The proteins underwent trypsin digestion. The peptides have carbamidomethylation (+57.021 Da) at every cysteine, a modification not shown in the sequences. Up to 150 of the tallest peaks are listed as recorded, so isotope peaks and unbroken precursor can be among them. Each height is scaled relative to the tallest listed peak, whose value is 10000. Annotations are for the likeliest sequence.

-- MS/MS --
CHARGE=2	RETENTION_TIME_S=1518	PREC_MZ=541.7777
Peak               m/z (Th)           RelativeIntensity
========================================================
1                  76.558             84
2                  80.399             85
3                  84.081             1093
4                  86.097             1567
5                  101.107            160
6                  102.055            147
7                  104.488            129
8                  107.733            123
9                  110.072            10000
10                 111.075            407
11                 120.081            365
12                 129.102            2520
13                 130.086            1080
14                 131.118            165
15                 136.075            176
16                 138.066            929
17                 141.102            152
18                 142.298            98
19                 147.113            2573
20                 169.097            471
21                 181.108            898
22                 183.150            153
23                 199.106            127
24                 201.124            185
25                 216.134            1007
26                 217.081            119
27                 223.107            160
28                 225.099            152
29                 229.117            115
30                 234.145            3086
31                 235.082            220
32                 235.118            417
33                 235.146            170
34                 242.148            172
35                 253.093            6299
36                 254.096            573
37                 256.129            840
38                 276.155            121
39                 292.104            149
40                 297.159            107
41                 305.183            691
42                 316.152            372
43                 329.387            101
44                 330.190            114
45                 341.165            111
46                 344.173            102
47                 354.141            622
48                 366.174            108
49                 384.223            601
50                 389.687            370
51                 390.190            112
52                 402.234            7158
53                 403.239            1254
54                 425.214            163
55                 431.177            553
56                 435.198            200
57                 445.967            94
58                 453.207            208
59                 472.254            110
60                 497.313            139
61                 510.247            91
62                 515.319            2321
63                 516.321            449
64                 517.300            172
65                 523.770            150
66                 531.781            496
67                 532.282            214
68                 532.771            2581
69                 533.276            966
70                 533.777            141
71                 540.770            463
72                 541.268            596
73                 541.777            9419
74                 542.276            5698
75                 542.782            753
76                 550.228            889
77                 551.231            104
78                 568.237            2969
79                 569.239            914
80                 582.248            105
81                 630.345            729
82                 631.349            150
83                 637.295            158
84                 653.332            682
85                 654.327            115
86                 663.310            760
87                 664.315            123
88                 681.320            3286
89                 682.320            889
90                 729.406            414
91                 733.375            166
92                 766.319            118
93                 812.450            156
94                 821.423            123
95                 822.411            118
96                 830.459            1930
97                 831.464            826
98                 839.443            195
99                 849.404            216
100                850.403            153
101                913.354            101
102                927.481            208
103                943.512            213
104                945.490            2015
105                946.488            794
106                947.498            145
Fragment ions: 147.113 y1 | 234.145 y2 | 305.183 y3 | 402.234 y4 | 515.319 y5 | 630.345 y6 | 729.406 y7 | 830.459 y8 | 945.490 y9 | 253.093 b2 | 354.141 b3 | 453.207 b4 | 568.237 b5 | 681.320 b6 | 341.165 b6++ | 389.687 b7++ | 849.404 b8 | 425.214 b8++ | 129.102 y1-H2O | 130.086 y1-NH3 | 216.134 y2-H2O | 384.223 y4-H2O | 497.313 y5-H2O | 812.450 y8-H2O | 927.481 y9-H2O | 235.082 b2-H2O | 435.198 b4-H2O | 550.228 b5-H2O | 663.310 b6-H2O | 225.099 a2 | 532.771 p-H2O++ | 541.777 p++ | 141.102 internal-PA-CO | 169.097 internal-PA | 201.124 internal-TV | 217.081 internal-DT | 229.117 internal-DI | 256.129 internal-PAS | 316.152 internal-DTV | 431.177 internal-DTVD | 84.081 immonium K-NH3 | 86.097 immonium L/I | 101.107 immonium K | 110.072 immonium H | 111.075 immonium H M+1 | 235.146 y2 M+1 | 254.096 b2 M+1 | 390.190 b7++ M+1 | 403.239 y4 M+1 | 516.321 y5 M+1 | 533.276 p-H2O++ M+1 | 533.777 p-H2O++ M+2 | 542.276 p++ M+1 | 542.782 p++ M+2 | 551.231 b5-H2O M+1 | 569.239 b5 M+1 | 631.349 y6 M+1 | 664.315 b6-H2O M+1 | 682.320 b6 M+1 | 831.464 y8 M+1 | 850.403 b8 M+1 | 946.488 y9 M+1 | 947.498 y9 M+2
Matches:
- HDTVDIPASK (prob. 99%)
Modified residues: none
Calculated mass: 1081.5404 Da
Intensity explained: 90%
Neutral mass: 1081.541 Da
Residues whose order the peaks leave open: none